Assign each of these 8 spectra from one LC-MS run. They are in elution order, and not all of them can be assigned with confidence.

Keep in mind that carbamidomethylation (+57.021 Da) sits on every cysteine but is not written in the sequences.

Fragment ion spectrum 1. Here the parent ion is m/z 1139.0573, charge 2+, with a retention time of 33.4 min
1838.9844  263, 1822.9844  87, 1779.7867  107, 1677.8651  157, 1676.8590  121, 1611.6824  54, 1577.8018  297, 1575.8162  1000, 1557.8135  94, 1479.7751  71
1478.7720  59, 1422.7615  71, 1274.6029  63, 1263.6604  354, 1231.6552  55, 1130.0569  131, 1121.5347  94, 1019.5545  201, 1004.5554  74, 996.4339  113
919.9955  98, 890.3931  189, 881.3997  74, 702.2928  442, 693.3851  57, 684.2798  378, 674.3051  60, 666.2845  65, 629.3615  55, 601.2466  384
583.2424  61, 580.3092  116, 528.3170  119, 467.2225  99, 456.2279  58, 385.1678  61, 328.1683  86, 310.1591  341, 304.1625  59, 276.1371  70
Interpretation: MDK(bio)TPGGTPFPTQLLYER (strong, 90%)
Modifications: biotinylation on K3
Marked peaks:
1838.9844  263 ?, 1822.9844  87 ?, 1779.7867  107 ?, 1677.8651  157 y15 13C, 1676.8590  121 y15, 1611.6824  54 ?, 1577.8018  297 ?, 1575.8162  1000 y14, 1557.8135  94 y14-H2O, 1479.7751  71 y13 13C
1478.7720  59 y13, 1422.7615  71 ?, 1274.6029  63 ?, 1263.6604  354 y10, 1231.6552  55 ?, 1130.0569  131 parent-H2O++, 1121.5347  94 ?, 1019.5545  201 y8, 1004.5554  74 ?, 996.4339  113 b8-H2O
919.9955  98 ?, 890.3931  189 ?, 881.3997  74 ?, 702.2928  442 b4, 693.3851  57 y5, 684.2798  378 b4-H2O, 674.3051  60 ?, 666.2845  65 ?, 629.3615  55 ?, 601.2466  384 b3
583.2424  61 b3-H2O, 580.3092  116 y4, 528.3170  119 ?, 467.2225  99 y3, 456.2279  58 int. K(bio)T, 385.1678  61 ?, 328.1683  86 ?, 310.1591  341 ?, 304.1625  59 y2, 276.1371  70 ?

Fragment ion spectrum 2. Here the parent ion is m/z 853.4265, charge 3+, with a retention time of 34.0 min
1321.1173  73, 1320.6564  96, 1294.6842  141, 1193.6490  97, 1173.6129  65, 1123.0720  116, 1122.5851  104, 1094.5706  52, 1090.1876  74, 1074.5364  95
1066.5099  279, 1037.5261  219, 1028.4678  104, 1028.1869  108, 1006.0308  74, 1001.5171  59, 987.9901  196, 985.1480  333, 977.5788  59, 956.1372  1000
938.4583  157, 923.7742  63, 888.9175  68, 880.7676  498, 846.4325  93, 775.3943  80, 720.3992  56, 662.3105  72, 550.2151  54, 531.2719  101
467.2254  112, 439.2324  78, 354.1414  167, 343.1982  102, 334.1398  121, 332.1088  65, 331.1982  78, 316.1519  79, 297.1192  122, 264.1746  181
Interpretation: EGQGLVVVEAMK(bio)M(ox)ENELKSPK (very weak, 15%); EGQGLVVVEAM(ox)K(bio)MENELKSPK (very weak, 10%); EGQGLVVVEAM(ox)KMENELK(bio)SPK (very weak, 10%)
These differ only in where the modification sits.
Marked peaks (first sequence):
1321.1173  73 ?, 1320.6564  96 ?, 1294.6842  141 ?, 1193.6490  97 ?, 1173.6129  65 ?, 1123.0720  116 ?, 1122.5851  104 y18++, 1094.5706  52 ?, 1090.1876  74 ?, 1074.5364  95 ?
1066.5099  279 ?, 1037.5261  219 y16++, 1028.4678  104 ?, 1028.1869  108 ?, 1006.0308  74 ?, 1001.5171  59 ?, 987.9901  196 y15++, 985.1480  333 ?, 977.5788  59 ?, 956.1372  1000 ?
938.4583  157 y14++, 923.7742  63 ?, 888.9175  68 y13++, 880.7676  498 ?, 846.4325  93 ?, 775.3943  80 ?, 720.3992  56 ?, 662.3105  72 ?, 550.2151  54 ?, 531.2719  101 ?
467.2254  112 b5-H2O, 439.2324  78 ?, 354.1414  167 b4-H2O, 343.1982  102 ?, 334.1398  121 ?, 332.1088  65 ?, 331.1982  78 y3, 316.1519  79 ?, 297.1192  122 b3-H2O, 264.1746  181 ?

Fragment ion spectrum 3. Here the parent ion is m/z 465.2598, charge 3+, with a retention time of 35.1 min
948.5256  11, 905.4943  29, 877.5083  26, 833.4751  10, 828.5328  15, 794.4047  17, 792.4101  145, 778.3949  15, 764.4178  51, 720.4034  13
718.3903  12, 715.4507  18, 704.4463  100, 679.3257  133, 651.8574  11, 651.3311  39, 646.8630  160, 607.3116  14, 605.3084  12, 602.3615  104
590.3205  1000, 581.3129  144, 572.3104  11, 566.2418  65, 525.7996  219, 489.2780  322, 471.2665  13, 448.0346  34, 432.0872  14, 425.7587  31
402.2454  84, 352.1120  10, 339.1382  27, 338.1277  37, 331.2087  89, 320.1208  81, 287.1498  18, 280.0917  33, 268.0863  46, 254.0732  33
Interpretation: TLEAEILLSAVGR and a sodium ion in place of a proton (+21.982 Da), position not fixed by the fragments (strong, 90%)
Marked peaks:
948.5256  11 ?, 905.4943  29 b8, 877.5083  26 ?, 833.4751  10 ?, 828.5328  15 y8, 794.4047  17 ?, 792.4101  145 b7, 778.3949  15 ?, 764.4178  51 a7, 720.4034  13 ?
718.3903  12 ?, 715.4507  18 y7, 704.4463  100 ?, 679.3257  133 b6, 651.8574  11 ?, 651.3311  39 a6, 646.8630  160 y12++, 607.3116  14 ?, 605.3084  12 ?, 602.3615  104 y6
590.3205  1000 y11++, 581.3129  144 y11-H2O++, 572.3104  11 ?, 566.2418  65 b5, 525.7996  219 y10++, 489.2780  322 y5, 471.2665  13 y5-H2O, 448.0346  34 ?, 432.0872  14 ?, 425.7587  31 ?
402.2454  84 y4, 352.1120  10 int. EAE(na), 339.1382  27 ?, 338.1277  37 ?, 331.2087  89 y3, 320.1208  81 ?, 287.1498  18 ?, 280.0917  33 ?, 268.0863  46 ?, 254.0732  33 ?

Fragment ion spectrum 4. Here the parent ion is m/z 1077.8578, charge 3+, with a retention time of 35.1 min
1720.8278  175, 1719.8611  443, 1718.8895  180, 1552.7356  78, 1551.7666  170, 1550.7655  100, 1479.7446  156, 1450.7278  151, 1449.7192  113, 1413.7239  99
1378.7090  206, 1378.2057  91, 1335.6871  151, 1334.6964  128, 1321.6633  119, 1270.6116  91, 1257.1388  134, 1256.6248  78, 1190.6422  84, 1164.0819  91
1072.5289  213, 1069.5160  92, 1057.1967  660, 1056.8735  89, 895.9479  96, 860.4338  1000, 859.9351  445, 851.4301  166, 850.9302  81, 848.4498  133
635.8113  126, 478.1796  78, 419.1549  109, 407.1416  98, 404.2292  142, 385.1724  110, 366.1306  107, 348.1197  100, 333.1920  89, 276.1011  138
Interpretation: M(ox)QMALESVDHTAASIEEEAEKIQANELVK as its M+1 isotope (weak, 45%); M(ox)QMALESVDHTAASIEEEAEKIQAN(deam)ELVK (very weak, 10%)
Marked peaks (first sequence):
1720.8278  175 ?, 1719.8611  443 ?, 1718.8895  180 ?, 1552.7356  78 ?, 1551.7666  170 ?, 1550.7655  100 ?, 1479.7446  156 ?, 1450.7278  151 ?, 1449.7192  113 ?, 1413.7239  99 ?
1378.7090  206 ?, 1378.2057  91 ?, 1335.6871  151 ?, 1334.6964  128 ?, 1321.6633  119 ?, 1270.6116  91 ?, 1257.1388  134 ?, 1256.6248  78 ?, 1190.6422  84 ?, 1164.0819  91 ?
1072.5289  213 ?, 1069.5160  92 ?, 1057.1967  660 ?, 1056.8735  89 ?, 895.9479  96 ?, 860.4338  1000 ?, 859.9351  445 ?, 851.4301  166 ?, 850.9302  81 ?, 848.4498  133 ?
635.8113  126 ?, 478.1796  78 b4, 419.1549  109 ?, 407.1416  98 b3, 404.2292  142 ?, 385.1724  110 ?, 366.1306  107 ?, 348.1197  100 ?, 333.1920  89 ?, 276.1011  138 b2

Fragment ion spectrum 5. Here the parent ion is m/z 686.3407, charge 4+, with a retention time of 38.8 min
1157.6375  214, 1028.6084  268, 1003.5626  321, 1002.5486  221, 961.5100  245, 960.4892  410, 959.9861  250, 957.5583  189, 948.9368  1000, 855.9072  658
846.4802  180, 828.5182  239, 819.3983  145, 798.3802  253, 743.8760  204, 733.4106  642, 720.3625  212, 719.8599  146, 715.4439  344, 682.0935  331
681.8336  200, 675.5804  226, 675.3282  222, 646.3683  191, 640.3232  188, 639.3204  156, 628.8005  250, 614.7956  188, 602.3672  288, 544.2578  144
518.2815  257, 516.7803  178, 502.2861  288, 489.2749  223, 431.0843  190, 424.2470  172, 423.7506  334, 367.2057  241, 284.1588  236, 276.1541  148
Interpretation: TSIVEYMPALLPIEDADISKELEK and a calcium ion in place of two protons (+37.947 Da), position not fixed by the fragments (weak, 40%)
Marked peaks:
1157.6375  214 ?, 1028.6084  268 ?, 1003.5626  321 ?, 1002.5486  221 ?, 961.5100  245 y8, 960.4892  410 y17++ 13C, 959.9861  250 y17++, 957.5583  189 ?, 948.9368  1000 ?, 855.9072  658 ?
846.4802  180 y7, 828.5182  239 ?, 819.3983  145 y14++, 798.3802  253 ?, 743.8760  204 ?, 733.4106  642 y6, 720.3625  212 ?, 719.8599  146 ?, 715.4439  344 ?, 682.0935  331 parent-NH3++++
681.8336  200 parent-H2O++++, 675.5804  226 ?, 675.3282  222 b6-H2O, 646.3683  191 y5, 640.3232  188 y17+++, 639.3204  156 y22++++, 628.8005  250 ?, 614.7956  188 ?, 602.3672  288 ?, 544.2578  144 ?
518.2815  257 y4, 516.7803  178 y9++, 502.2861  288 ?, 489.2749  223 ?, 431.0843  190 ?, 424.2470  172 ?, 423.7506  334 y7++, 367.2057  241 y6++, 284.1588  236 b3-H2O, 276.1541  148 y2

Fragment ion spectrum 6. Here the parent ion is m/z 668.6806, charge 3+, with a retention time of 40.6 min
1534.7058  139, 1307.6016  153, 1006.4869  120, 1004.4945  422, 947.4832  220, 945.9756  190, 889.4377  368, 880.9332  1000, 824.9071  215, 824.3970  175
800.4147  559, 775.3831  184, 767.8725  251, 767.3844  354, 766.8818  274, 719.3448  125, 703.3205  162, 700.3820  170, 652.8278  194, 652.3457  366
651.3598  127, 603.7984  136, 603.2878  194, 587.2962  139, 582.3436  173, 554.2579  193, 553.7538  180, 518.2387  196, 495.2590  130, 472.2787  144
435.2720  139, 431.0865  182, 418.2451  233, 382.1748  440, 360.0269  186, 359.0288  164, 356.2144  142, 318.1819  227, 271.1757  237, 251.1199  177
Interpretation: ILEVGQEVEAVVLDIDPK, carrying a potassium ion in place of a proton (+37.956 Da) at an undetermined site (weak, 40%)
Marked peaks:
1534.7058  139 ?, 1307.6016  153 ?, 1006.4869  120 ?, 1004.4945  422 ?, 947.4832  220 ?, 945.9756  190 y17++, 889.4377  368 y16++, 880.9332  1000 y16-NH3++, 824.9071  215 y15++, 824.3970  175 ?
800.4147  559 ?, 775.3831  184 y14++, 767.8725  251 ?, 767.3844  354 ?, 766.8818  274 ?, 719.3448  125 ?, 703.3205  162 ?, 700.3820  170 y6, 652.8278  194 ?, 652.3457  366 ?
651.3598  127 ?, 603.7984  136 ?, 603.2878  194 ?, 587.2962  139 y5, 582.3436  173 ?, 554.2579  193 ?, 553.7538  180 ?, 518.2387  196 ?, 495.2590  130 ?, 472.2787  144 y4
435.2720  139 ?, 431.0865  182 ?, 418.2451  233 ?, 382.1748  440 ?, 360.0269  186 ?, 359.0288  164 ?, 356.2144  142 b3, 318.1819  227 ?, 271.1757  237 ?, 251.1199  177 ?

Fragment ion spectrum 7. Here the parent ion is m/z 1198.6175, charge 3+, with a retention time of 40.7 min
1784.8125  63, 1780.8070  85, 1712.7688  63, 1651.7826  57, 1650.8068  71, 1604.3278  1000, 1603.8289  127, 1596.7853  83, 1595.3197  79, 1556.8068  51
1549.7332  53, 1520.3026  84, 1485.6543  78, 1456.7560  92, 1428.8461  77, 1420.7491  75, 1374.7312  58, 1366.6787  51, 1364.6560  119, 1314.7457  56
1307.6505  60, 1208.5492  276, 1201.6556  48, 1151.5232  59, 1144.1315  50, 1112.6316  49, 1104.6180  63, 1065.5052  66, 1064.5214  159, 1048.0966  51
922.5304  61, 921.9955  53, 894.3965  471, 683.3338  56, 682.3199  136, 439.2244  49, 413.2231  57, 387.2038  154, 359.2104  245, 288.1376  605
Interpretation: VGMVPAGAAALIAAGHTVLIETN(deam)AGVGSGIPDSEYQR (weak, 50%); VGMVPAGAAALIAAGHTVLIETNAGVGSGIPDSEYQR as its M+1 isotope (very weak, 15%)
Either deamidation, or the instrument picked a heavier isotope.
Marked peaks (first sequence):
1784.8125  63 ?, 1780.8070  85 y17, 1712.7688  63 ?, 1651.7826  57 y16, 1650.8068  71 ?, 1604.3278  1000 y33++, 1603.8289  127 ?, 1596.7853  83 ?, 1595.3197  79 y33-H2O++, 1556.8068  51 ?
1549.7332  53 ?, 1520.3026  84 y31++, 1485.6543  78 ?, 1456.7560  92 b32++, 1428.8461  77 ?, 1420.7491  75 y28++, 1374.7312  58 ?, 1366.6787  51 ?, 1364.6560  119 y13, 1314.7457  56 ?
1307.6505  60 y12, 1208.5492  276 y11, 1201.6556  48 ?, 1151.5232  59 y10, 1144.1315  50 b25++, 1112.6316  49 ?, 1104.6180  63 b13-H2O, 1065.5052  66 ?, 1064.5214  159 y9, 1048.0966  51 ?
922.5304  61 ?, 921.9955  53 ?, 894.3965  471 y7, 683.3338  56 ?, 682.3199  136 y5, 439.2244  49 ?, 413.2231  57 ?, 387.2038  154 b4, 359.2104  245 a4, 288.1376  605 b3

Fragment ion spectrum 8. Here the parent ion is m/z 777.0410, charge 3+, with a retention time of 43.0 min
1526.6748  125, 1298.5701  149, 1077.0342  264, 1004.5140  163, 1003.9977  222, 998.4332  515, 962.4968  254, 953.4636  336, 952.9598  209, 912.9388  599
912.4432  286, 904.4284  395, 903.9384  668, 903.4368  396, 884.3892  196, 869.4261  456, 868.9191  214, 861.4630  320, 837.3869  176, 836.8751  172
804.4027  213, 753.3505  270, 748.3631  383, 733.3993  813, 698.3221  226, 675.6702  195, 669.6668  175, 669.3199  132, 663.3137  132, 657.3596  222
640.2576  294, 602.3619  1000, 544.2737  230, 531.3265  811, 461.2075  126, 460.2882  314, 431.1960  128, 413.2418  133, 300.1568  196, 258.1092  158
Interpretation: MLADLIPTFDTINMIGGEVEQ with a sodium ion in place of a proton (+21.982 Da) (unlocalised) (weak, 40%)
Marked peaks:
1526.6748  125 ?, 1298.5701  149 ?, 1077.0342  264 ?, 1004.5140  163 ?, 1003.9977  222 ?, 998.4332  515 y9, 962.4968  254 ?, 953.4636  336 ?, 952.9598  209 ?, 912.9388  599 ?
912.4432  286 ?, 904.4284  395 ?, 903.9384  668 ?, 903.4368  396 ?, 884.3892  196 y8, 869.4261  456 ?, 868.9191  214 ?, 861.4630  320 ?, 837.3869  176 ?, 836.8751  172 ?
804.4027  213 ?, 753.3505  270 y7, 748.3631  383 ?, 733.3993  813 ?, 698.3221  226 ?, 675.6702  195 ?, 669.6668  175 ?, 669.3199  132 ?, 663.3137  132 ?, 657.3596  222 b6
640.2576  294 y6, 602.3619  1000 ?, 544.2737  230 b5, 531.3265  811 ?, 461.2075  126 ?, 460.2882  314 ?, 431.1960  128 b4, 413.2418  133 ?, 300.1568  196 ?, 258.1092  158 y2-H2O

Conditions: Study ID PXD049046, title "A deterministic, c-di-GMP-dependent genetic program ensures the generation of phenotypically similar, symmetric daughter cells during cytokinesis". Species sampled: Myxococcus xanthus. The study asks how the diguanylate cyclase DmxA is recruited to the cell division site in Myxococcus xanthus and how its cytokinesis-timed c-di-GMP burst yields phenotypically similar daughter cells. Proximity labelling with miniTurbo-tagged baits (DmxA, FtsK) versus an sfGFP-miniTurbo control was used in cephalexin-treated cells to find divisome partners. Cleavage enzyme: trypsin. Fragmentation: HCD; instrument: Orbitrap Exploris 480.